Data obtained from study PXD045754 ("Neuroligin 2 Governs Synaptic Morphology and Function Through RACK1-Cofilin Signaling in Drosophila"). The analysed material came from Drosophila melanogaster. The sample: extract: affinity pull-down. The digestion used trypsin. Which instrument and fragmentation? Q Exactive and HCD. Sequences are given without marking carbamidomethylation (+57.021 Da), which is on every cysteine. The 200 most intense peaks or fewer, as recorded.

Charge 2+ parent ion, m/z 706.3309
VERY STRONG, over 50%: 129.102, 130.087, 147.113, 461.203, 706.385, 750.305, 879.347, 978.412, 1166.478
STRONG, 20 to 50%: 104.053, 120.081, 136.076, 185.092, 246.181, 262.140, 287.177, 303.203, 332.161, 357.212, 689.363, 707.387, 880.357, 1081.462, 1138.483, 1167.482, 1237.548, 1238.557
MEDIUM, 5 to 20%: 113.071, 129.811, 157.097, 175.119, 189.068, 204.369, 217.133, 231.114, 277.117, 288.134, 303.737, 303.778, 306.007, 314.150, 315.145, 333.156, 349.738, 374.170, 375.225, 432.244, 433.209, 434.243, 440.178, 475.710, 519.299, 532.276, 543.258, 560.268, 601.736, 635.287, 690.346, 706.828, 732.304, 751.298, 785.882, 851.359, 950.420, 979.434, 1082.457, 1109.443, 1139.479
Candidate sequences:
1. YGREEDEVMGVK (99%)
PTMs: none
Theoretical neutral mass: 1410.6449 Da
Precursor error: +1.6 ppm
Bonds covered: 6 of 11
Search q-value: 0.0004
Fragment matches: y1 147.113 | b7 879.347 | y1-H2O 129.102 | y1-NH3 130.087 | b10 1166.478 | b6 750.305 | b8 978.412 | b7 isotope 880.357 | y3 303.203 | Y immonium 136.076 | b10 isotope 1167.482 | y2 246.181 | M immonium 104.053 | a10 1138.483 | y4 434.243 | a7 851.359 | a8 950.420 | int. GV 157.097 | a10 isotope 1139.479 | b7 2+ 440.178 | int. MG 189.068